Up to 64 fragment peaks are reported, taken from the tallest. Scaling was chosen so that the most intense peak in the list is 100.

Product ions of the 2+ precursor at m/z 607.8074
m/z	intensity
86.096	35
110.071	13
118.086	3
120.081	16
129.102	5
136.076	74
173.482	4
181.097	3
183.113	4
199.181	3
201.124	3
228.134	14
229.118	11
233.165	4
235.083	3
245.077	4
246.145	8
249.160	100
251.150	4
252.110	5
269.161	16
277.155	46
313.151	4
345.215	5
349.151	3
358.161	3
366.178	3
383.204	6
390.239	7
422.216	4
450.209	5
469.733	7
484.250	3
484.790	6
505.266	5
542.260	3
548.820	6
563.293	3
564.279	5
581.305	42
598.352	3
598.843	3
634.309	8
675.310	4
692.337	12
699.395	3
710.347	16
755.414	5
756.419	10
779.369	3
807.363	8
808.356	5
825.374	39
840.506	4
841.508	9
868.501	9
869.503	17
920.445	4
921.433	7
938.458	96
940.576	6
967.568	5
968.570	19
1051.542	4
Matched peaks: 269.161 is y2; 383.204 is y3; 484.250 is y4; 581.305 is y5; 710.347 is y6; 825.374 is y7; 938.458 is y8; 469.733 is y8^2+; 1051.542 is y9; 277.155 is b2; 390.239 is b3; 505.266 is b4; 634.309 is b5; 542.260 is b9^2+; 251.150 is y2-H2O; 366.178 is y3-NH3; 563.293 is y5-H2O; 564.279 is y5-NH3; 692.337 is y6-H2O; 807.363 is y7-H2O; 808.356 is y7-NH3; 920.445 is y8-H2O; 921.433 is y8-NH3; 249.160 is a2; 201.124 is int LD-CO; 229.118 is int LD; 245.077 is int DE; 252.110 is int NH; 313.151 is int PTN; 358.161 is int LDE; 450.209 is int PTNH; 86.096 is immonium L/I; 110.071 is immonium H; 136.076 is immonium Y
Possible identities:
#1 YILDEPTNHL - 0.99
Error: +1.9 ppm | Explained intensity: 76% | From protein: ATP-binding cassette sub-family F member 3 (ABCF3, Q9NUQ8) | Position in protein: 632-641 | Observed mass: 1213.600 Da | Residues whose order the peaks leave open: none
Likely co-fragmented peptide: RLNNVTGIVQV (2+, m/z 606.86): 118.086 is y1; 246.145 is y2; 345.215 is y3; 755.414 is b7; 868.501 is b8; 967.568 is b9

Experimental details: The biological source of the sample is Homo sapiens. The sample: run type: fraction series; strain: SK-N-MC expressing HLA-A*02:01; material: cells; health: Ewing sarcoma; treatment: interferon gamma; dose: 100 IU/mL; time: 24 h; extract: HLA class I peptides (bb7.2 immunoprecipitation); fraction: 10. No protease digestion was performed before the peptides were measured. The instrument was Orbitrap Fusion, and the fragmentation method was HCD.